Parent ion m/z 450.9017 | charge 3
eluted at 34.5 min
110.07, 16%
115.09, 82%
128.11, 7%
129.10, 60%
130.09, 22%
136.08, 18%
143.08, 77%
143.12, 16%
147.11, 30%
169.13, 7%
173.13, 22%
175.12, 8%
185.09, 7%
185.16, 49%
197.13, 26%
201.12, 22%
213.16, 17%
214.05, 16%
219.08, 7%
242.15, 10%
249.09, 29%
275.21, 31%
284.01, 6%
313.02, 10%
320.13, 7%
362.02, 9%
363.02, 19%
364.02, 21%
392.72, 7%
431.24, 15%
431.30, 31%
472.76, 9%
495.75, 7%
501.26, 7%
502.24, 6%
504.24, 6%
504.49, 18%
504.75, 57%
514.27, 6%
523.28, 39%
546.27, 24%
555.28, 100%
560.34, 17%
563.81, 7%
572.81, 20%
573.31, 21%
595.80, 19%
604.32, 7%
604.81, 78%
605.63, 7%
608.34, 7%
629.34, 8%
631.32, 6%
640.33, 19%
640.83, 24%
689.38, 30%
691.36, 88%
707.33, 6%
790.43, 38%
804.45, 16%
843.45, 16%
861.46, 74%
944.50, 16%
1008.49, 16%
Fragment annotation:
115.09	a2
129.10	y1-H2O
130.09	y1-NH3
143.08	b2
147.11	y1
173.13	VT-CO internal
201.12	VT internal
219.08	M[Oxidation]A internal
242.15	b3
249.09	TM[Oxidation] internal
275.21	y2
320.13	TM[Oxidation]A internal
431.24	y8++
431.30	y4
495.75	y9-H2O++
504.75	y9++
523.28	y10-CH4SO++
546.27	y10-H2O++
555.28	y10++
560.34	y5
572.81	y11-CH4SO++
573.31	y11-CH4SO++ M+1
595.80	y11-H2O++
604.81	y11++
631.32	y12-H2O++
640.33	y12++
640.83	y12++ M+1
689.38	y6
790.43	y7
843.45	y8-H2O
861.46	y8
944.50	y9-CH4SO
1008.49	y9
Top candidate: AAVTM[Oxidation]ATEEGVKK, 0.99
Modified residues: oxidation on M5; Molecular formula: C56H99N15O21S; Monoisotopic mass: 1349.6861 Da; Error: -2.1 ppm; Source protein: Glucocorticoid modulatory element-binding protein 1 (GMEB1, Q9Y692); Species: Homo sapiens; Observed mass: 1349.683 Da; Stretches of unproven order: G10-V11

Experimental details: The origin of the sample is Homo sapiens. Tandem mass spectra were obtained by HCD.